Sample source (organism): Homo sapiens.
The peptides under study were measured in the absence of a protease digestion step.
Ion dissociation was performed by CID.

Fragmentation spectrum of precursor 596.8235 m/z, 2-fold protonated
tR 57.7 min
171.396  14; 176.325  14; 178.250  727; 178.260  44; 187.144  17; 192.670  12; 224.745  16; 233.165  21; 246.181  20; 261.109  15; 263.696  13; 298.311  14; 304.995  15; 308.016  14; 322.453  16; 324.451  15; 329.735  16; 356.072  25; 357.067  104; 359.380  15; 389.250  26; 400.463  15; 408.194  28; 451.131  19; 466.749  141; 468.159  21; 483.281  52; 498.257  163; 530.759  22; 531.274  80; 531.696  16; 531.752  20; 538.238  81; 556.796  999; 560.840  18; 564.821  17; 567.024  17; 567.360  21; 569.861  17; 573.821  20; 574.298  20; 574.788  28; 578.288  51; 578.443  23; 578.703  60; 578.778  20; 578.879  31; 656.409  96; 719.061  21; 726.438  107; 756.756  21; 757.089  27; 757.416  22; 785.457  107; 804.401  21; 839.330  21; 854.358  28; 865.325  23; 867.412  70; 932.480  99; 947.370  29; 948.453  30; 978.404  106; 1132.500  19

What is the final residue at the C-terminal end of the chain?
L/I, that is, leucine or isoleucine.

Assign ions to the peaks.
| m/z | ion |
|---|---|
| 389.250 | y3 +TRI |
| 656.409 | y6 +GPL |
| 785.457 | y7 +E |
| 932.480 | y8 +M[Oxidation] |
| 466.749 | y8++ |
| 408.194 | b3 +FIM[Oxidation] |
| 804.401 | b7 |
| 531.274 | b9++ +TR |
| 233.165 | a2 |
| 564.821 | parent-CH4SO++ |

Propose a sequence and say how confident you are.
FIM[Oxidation]EGPLTRI
Chance of being right: 0.99

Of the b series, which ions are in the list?
b3, b7 and b9.

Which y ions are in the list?
y3, y6, y7 and y8.

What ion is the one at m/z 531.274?
The peak at m/z 531.274 is the ion b9++, which here means the first 9 residues (FIMEGPLTR), charge 2+.